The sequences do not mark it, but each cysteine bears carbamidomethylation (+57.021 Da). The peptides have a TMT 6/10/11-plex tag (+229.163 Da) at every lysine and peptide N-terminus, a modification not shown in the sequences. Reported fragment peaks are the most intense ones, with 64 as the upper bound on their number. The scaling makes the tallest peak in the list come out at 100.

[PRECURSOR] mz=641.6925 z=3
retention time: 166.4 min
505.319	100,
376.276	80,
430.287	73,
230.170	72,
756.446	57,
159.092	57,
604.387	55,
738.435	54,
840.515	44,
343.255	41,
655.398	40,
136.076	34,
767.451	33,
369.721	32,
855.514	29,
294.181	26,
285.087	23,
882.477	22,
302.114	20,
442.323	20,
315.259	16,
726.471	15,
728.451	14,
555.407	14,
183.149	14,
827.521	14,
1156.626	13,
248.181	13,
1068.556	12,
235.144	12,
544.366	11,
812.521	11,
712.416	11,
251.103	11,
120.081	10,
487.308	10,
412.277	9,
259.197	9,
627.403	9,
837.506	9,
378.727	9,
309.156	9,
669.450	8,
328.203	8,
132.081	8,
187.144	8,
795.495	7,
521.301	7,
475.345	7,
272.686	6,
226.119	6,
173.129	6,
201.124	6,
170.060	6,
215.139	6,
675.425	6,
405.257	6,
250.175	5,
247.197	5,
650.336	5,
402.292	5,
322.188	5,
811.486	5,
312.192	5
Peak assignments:
y1 +K 376.276
y2 +E 505.319
y3 +V 604.387
y4 +Y 767.451
y5 +D 882.477
y6 +W 1068.556
b1 +I 343.255
b2 +S 430.287
b4 +PQ 655.398
b5 +T 756.446
b6 +V 855.514
b8 +WD 1156.626
y2-H2O 487.308
y3-NH3++ 294.181
b2-H2O 412.277
b5-H2O 738.435
b6-H2O 837.506
a1 315.259
a2 402.292
a4 627.403
a5 728.451
a6 827.521
int(TV-CO) 173.129
int(TV) 201.124
int(PQ) 226.119
int(WD) 302.114
immonium Y 136.076
immonium W 159.092
cleaved tag 230.170
Proposed peptide: ISPQTVWDYVEK [99%]
Chemical formula: C84[13C]8H141N17[15N]2O25; Calculated mass: 1922.0555 Da; Precursor mass error: +0.1 ppm; Explained intensity: 71%; Cleavages seen: 10 of 11; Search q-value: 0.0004; Precursor neutral mass: 1922.056 Da; Order not shown by the fragments: P3-Q4

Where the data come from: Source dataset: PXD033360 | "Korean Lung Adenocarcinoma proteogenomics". The biological material was derived from Homo sapiens. Sample conditions: material: lung tissue; clinical group: never-smoker lung adenocarcinoma without EGFR or ALK alteration; extract: tryptic peptides, high-pH reversed-phase fraction, global proteome; fraction: 6. Digestion of the proteins employed trypsin. Acquisition details: instrument Q Exactive, fragmentation HCD.